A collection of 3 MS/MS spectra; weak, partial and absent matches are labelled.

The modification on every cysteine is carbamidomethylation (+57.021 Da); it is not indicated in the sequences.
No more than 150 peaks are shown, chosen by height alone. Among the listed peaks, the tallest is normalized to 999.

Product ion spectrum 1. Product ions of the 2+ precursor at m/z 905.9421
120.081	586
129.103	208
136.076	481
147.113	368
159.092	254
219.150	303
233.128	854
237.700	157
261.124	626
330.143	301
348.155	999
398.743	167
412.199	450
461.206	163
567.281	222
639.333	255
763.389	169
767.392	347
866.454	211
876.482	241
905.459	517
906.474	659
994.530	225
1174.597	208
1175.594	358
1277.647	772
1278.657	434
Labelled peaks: 147.11 [y1] | 567.28 [y4] | 767.39 [y6] | 866.45 [y7] | 994.53 [y8] | 1277.65 [y10] | 639.33 [y10^2] | 261.12 [b2] | 348.16 [b3] | 129.10 [y1-18] | 330.14 [b3-18] | 233.13 [a2] | 412.20 [int(PWQ)] | 136.08 [Y immonium] | 159.09 [W immonium] | 1278.66 [y10+i]
Rank 1: PYSWPWQVSLQYEK, probability 0.99

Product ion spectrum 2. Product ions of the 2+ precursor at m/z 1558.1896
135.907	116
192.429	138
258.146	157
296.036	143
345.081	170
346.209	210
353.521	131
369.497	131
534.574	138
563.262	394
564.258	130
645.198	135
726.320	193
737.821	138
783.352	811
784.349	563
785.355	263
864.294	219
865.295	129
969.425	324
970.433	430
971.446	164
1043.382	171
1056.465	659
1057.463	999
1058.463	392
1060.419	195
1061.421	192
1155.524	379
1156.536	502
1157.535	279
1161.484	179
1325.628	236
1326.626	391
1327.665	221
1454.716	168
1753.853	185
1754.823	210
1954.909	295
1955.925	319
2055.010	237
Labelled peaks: 346.21 [y3] | 563.26 [y5] | 726.32 [y6] | 783.35 [y7] | 969.43 [y8] | 1056.47 [y9] | 1155.52 [y10] | 1325.63 [y12] | 1954.91 [y18] | 864.29 [b9] | 1060.42 [b11] | 258.15 [y2-17] | 345.08 [b3-18] | 645.20 [b6-18] | 1043.38 [b11-17] | 784.35 [y7+i] | 785.36 [y7+2i] | 865.30 [b9+i] | 970.43 [y8+i] | 1057.46 [y9+i] | 1058.46 [y9+2i] | 1061.42 [b11+i] | 1156.54 [y10+i] | 1157.54 [y10+2i] | 1326.63 [y12+i] | 1955.93 [y18+i]
Rank 1: DSCQGDSGGPVVSN(deam)GELQGIVSWGYGCAQK with an M+2 precursor, probability 0.75 / DSCQGDSGGPVVSNGELQ(deam)GIVSWGYGCAQK with an M+2 precursor, probability 0.15

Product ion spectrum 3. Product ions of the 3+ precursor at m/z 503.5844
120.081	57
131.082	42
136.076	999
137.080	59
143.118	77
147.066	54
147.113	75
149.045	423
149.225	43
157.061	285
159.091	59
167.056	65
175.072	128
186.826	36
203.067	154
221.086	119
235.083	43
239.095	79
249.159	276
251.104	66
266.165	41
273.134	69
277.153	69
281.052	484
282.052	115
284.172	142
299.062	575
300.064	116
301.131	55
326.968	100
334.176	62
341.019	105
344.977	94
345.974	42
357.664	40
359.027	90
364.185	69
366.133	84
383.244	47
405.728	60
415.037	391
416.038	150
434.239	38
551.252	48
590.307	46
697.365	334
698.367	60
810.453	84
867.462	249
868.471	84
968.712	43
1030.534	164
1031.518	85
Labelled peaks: 147.11 [y1] | 284.17 [y2] | 383.24 [y3] | 697.37 [y6] | 810.45 [y7] | 405.73 [y7^2] | 867.46 [y8] | 434.24 [y8^2] | 1030.53 [y9] | 203.07 [b2] | 366.13 [b3] | 175.07 [a2] | 334.18 [int(IYG)] | 136.08 [Y immonium] | 137.08 [Y immonium+i] | 698.37 [y6+i] | 868.47 [y8+i]
Rank 1: SDYIYGIGEQVHK, probability 0.99

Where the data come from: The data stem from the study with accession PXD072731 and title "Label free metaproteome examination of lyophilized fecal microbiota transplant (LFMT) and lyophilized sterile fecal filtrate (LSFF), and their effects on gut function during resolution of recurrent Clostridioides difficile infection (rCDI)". The specimen is from Homo sapiens. Cleaved with trypsin. Instrument: Orbitrap Exploris 480; fragmentation: HCD.